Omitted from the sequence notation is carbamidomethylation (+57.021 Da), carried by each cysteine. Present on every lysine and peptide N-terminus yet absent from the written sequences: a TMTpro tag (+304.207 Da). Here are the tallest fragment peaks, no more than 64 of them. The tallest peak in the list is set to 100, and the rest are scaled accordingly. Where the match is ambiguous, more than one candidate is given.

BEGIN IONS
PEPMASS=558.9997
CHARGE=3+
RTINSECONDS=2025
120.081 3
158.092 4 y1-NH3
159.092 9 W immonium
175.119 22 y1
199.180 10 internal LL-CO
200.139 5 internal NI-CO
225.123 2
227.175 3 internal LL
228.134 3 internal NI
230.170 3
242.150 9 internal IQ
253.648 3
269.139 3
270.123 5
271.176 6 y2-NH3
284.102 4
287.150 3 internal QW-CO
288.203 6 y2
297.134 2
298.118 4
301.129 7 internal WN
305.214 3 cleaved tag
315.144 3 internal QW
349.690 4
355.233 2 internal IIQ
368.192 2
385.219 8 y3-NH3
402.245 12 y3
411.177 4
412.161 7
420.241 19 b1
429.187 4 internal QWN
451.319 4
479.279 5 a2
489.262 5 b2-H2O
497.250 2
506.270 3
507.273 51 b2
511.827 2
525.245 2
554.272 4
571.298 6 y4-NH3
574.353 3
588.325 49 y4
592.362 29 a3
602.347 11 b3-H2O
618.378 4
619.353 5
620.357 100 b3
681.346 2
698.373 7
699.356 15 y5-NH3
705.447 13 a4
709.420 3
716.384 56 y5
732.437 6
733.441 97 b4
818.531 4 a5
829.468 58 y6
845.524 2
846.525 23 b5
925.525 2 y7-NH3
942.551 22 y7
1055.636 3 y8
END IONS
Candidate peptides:
1. DSLLIIQWNIR - 99%
Modified residues: only the fixed ones; Monoisotopic mass: 1673.9789 Da; Bond coverage: 10 of 10; Protein: Myosin-7 (Myh7, Q91Z83); Species: Mus musculus; Measured neutral mass: 1673.977 Da

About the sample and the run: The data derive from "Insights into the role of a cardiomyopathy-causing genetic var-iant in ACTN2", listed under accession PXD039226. Sample species: Mus musculus. Conditions of this sample: strain: C57BL/6J; material: embryonic heart ventricle; time: embryonic day 15.5; multiplexed genotypes: wild type and homozygous Actn2 p.Met228Thr (6 each). The protease here was trypsin. MS instrument: Q Exactive HF.